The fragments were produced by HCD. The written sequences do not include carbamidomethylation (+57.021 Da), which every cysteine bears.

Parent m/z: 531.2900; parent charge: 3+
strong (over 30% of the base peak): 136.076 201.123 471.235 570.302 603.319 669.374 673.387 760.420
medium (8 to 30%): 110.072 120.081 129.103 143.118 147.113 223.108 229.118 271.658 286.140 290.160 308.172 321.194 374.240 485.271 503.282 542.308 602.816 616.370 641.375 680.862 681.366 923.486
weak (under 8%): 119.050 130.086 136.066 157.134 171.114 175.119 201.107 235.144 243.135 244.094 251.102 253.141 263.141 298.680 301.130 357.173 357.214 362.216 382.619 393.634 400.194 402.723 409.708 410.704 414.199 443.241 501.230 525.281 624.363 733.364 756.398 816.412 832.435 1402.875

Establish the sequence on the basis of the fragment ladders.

Precursor m/z = 531.2900, charge = 3+, neutral mass = 1590.848 Da.

The y series is read from the C-terminus and starts from water plus a proton (19.018):
y1 147.113: +128.095 = K
y3 374.240: +227.127 = tentatively A + R, or L/I + N, or Q + V, order unknown
y4 503.282: +129.042 = E
y5 616.370: +113.088 = L/I
y6 673.387: +57.017 = G
y7 760.420: +87.033 = S
y8 923.486: +163.066 = Y
Mass difference, last y ion to MH+: 668.37 = residues not identified by this step

Starting from a proton (1.007), the b series reads from the N-terminus:
b2 171.114: +170.107 = tentatively A + V, or G + L/I, order unknown
b3 308.172: +137.058 = H
b4 471.235: +163.063 = Y
b5 570.302: +99.067 = V
b6 669.374: +99.072 = V
b7 832.435: +163.061 = Y

Reading, N- to C-terminus: {170.107}HYVVYSGLE{227.127}K (unresolved stretches are given as masses). Any L could be I.

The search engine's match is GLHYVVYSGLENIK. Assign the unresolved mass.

170.107 = GL (calculated 170.106)
227.127 = NI (calculated 227.127)
The peptide's calculated mass is 1590.841 Da.

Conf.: 99%
Matched peaks:
- imm(H), 110.072
- y1-H2O, 129.103
- y1-NH3, 130.086
- imm(Y), 136.076
- a2, 143.118
- y1, 147.113
- b2, 171.114
- YS-CO internal, 223.108
- YV-CO internal, 235.144
- LE internal, 243.135
- EN internal, 244.094
- YS internal, 251.102
- YV internal, 263.141
- b3-H2O, 290.160
- HY internal, 301.130
- b3, 308.172
- y3-NH3, 357.214
- y3, 374.240
- GLEN internal, 414.199
- a4, 443.241
- b4, 471.235
- y4-H2O, 485.271
- y4, 503.282
- precursor-H2O 3+, 525.281
- a5, 542.308
- b5, 570.302
- y5, 616.370
- a6, 641.375
- b6, 669.374
- y6, 673.387
- y7, 760.420
- b7, 832.435
- y8, 923.486